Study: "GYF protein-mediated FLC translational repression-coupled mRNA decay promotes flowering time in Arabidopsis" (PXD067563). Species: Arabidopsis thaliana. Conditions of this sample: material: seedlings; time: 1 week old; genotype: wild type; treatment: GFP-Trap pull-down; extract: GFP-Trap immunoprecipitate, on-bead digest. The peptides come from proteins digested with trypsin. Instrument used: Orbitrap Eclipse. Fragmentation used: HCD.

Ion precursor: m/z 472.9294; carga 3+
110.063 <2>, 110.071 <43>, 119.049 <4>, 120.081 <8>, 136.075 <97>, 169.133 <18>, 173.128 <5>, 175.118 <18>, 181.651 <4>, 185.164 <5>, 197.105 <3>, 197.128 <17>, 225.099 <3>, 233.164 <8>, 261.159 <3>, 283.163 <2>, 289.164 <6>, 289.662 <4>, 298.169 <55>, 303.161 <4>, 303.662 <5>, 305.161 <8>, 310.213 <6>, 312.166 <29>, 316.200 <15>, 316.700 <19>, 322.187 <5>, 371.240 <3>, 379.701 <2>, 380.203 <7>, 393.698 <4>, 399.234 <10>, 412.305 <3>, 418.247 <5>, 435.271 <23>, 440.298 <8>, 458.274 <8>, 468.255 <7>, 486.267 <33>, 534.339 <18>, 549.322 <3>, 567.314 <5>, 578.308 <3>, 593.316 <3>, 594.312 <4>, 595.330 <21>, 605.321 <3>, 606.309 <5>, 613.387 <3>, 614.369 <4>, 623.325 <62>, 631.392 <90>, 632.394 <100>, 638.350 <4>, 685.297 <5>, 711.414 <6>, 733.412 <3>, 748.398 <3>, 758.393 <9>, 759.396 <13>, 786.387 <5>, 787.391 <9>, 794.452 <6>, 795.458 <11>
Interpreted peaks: 110.071 [imm(H)], 120.081 [imm(F)], 136.075 [imm(Y)], 169.133 [PV-CO internal], 175.118 [y1], 197.105 [SH-CO internal], 197.128 [PV internal], 225.099 [SH internal], 233.164 [LF-CO internal], 261.159 [LF internal], 303.161 [b5-H2O++], 305.161 [y2-NH3], 310.213 [PVL internal], 312.166 [b5++], 316.200 [y5++], 322.187 [y2], 371.240 [a3], 393.698 [b6++], 399.234 [b3], 418.247 [y3-NH3], 435.271 [y3], 458.274 [a4], 468.255 [b4-H2O], 486.267 [b4], 534.339 [y4], 595.330 [a5], 614.369 [y5-NH3], 623.325 [b5], 631.392 [y5], 758.393 [a6], 786.387 [b6], 794.452 [y6]
Likeliest peptide: RLESHYPVLFR
Certainty: secure
Other contenders: -
Intensity explained: 65%; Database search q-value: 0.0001; Neutral mass: 1415.766 Da; Order taken from the database: R1-E3